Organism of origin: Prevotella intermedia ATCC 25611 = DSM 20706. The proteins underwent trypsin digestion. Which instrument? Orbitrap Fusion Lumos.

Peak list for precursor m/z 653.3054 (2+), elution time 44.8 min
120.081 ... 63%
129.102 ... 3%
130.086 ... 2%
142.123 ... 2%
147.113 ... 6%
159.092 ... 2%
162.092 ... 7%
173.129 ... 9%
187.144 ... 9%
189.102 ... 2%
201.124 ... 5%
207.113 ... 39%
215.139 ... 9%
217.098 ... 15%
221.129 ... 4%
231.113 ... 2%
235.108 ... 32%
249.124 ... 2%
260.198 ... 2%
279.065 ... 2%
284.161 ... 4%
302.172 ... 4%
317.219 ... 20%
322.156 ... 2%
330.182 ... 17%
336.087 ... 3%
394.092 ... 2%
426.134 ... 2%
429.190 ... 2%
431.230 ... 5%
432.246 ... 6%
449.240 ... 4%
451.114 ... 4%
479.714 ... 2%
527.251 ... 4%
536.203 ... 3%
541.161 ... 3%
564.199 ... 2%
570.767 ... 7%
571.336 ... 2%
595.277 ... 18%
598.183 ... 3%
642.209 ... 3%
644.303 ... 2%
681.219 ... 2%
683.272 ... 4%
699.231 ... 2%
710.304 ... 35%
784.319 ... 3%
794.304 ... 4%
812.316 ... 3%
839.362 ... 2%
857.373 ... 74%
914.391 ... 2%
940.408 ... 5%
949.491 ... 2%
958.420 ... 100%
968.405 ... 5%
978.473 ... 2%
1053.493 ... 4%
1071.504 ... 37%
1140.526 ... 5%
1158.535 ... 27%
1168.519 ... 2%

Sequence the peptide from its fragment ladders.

A precursor at m/z 653.3054 with charge 2+ means a neutral mass of 1304.596 Da.

Take water plus a proton (19.018) as the start and read the y series from the C-terminus:
y1 147.113: +128.095 = K
y2 260.198: +113.085 = L/I
y3 317.219: +57.021 = G
y4 432.246: +115.027 = D
y5 595.277: +163.031 = M(+31.99)
y6 710.304: +115.027 = D
y7 857.373: +147.069 = F
y8 958.420: +101.047 = T
y9 1071.504: +113.084 = L/I
y10 1158.535: +87.031 = S
Subtract the last y ion from the whole peptide (MH+): 147.07 = F

b ions read from the N-terminal end; the starting point is a proton (1.007):
b2 235.108: +234.101 = tentatively A + Y, or F + S, or H + P, order unknown
b4 449.240: +214.132 = tentatively L/I + T, order unknown

The spectrum matches FSLTFDM[+31.9898]DGLK, whose calculated mass is 1304.596 Da. The masses do not tell L from I, so that choice is not read from the ladders.

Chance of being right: 0.90
Fragment ions: y1 147.113 | y2 260.198 | y3 317.219 | y4 432.246 | y5 595.277 | y6 710.304 | y7 857.373 | y7++ 429.190 | y8 958.420 | y8++ 479.714 | y9 1071.504 | y10 1158.535 | b2 235.108 | b4 449.240 | y1-H2O 129.102 | y1-NH3 130.086 | y7-H2O 839.362 | y8-H2O 940.408 | y9-H2O 1053.493 | y9-H2O++ 527.251 | y10-H2O 1140.526 | y10-H2O++ 570.767 | b2-H2O 217.098 | b3-H2O 330.182 | b4-H2O 431.230 | a2 207.113 | precursor-H2O++ 644.303 | internal SL-CO 173.129 | internal LT-CO 187.144 | internal SL 201.124 | internal LT 215.139 | internal TF-CO 221.129 | internal TF-H2O 231.113 | internal TF 249.124 | internal DM[+31.9898] 279.065 | internal SLT-H2O 284.161 | internal SLT 302.172 | internal M[+31.9898]DG 336.087 | internal DM[+31.9898]D 394.092 | internal FDM[+31.9898] 426.134 | internal DM[+31.9898]DG 451.114 | internal FDM[+31.9898]D 541.161 | F immonium 120.081